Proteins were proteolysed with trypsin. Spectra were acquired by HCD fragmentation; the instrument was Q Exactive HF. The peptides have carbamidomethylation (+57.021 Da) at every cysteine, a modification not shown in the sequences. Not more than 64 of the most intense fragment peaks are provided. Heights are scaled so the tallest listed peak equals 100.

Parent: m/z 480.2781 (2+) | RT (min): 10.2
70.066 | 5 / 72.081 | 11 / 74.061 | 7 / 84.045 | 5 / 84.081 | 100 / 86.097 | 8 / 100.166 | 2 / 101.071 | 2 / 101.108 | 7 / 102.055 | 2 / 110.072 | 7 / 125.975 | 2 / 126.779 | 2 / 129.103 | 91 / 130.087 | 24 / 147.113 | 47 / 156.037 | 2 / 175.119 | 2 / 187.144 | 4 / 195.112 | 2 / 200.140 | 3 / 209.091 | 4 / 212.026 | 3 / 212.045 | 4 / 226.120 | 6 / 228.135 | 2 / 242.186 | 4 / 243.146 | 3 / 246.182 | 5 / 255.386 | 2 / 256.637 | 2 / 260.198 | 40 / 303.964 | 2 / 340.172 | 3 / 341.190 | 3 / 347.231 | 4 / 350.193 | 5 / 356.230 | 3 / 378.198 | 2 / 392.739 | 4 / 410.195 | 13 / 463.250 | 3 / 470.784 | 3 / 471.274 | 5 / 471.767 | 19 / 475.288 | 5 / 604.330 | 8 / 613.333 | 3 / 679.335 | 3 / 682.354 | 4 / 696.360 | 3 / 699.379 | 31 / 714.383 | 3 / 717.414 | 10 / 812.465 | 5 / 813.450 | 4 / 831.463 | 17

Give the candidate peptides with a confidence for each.
  KNLEQTVK (high)

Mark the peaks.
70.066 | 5 n/a / 72.081 | 11 V immonium / 74.061 | 7 T immonium / 84.045 | 5 E-H2O immonium / 84.081 | 100 K-NH3 immonium / 86.097 | 8 L/I immonium / 100.166 | 2 n/a / 101.071 | 2 Q immonium / 101.108 | 7 a1 / 102.055 | 2 E immonium / 110.072 | 7 n/a / 125.975 | 2 n/a / 126.779 | 2 n/a / 129.103 | 91 y1-H2O / 130.087 | 24 y1-NH3 / 147.113 | 47 y1 / 156.037 | 2 n/a / 175.119 | 2 n/a / 187.144 | 4 n/a / 195.112 | 2 n/a / 200.140 | 3 n/a / 209.091 | 4 n/a / 212.026 | 3 n/a / 212.045 | 4 n/a / 226.120 | 6 b2-NH3 / 228.135 | 2 n/a / 242.186 | 4 n/a / 243.146 | 3 b2 / 246.182 | 5 y2 / 255.386 | 2 n/a / 256.637 | 2 n/a / 260.198 | 40 n/a / 303.964 | 2 n/a / 340.172 | 3 n/a / 341.190 | 3 n/a / 347.231 | 4 y3 / 350.193 | 5 n/a / 356.230 | 3 b3 / 378.198 | 2 n/a / 392.739 | 4 n/a / 410.195 | 13 n/a / 463.250 | 3 n/a / 470.784 | 3 n/a / 471.274 | 5 p-H2O²⁺ / 471.767 | 19 p-NH3²⁺ / 475.288 | 5 y4 / 604.330 | 8 y5 / 613.333 | 3 b5 / 679.335 | 3 n/a / 682.354 | 4 n/a / 696.360 | 3 b6-H2O / 699.379 | 31 n/a / 714.383 | 3 b6 / 717.414 | 10 y6 / 812.465 | 5 n/a / 813.450 | 4 b7 / 831.463 | 17 y7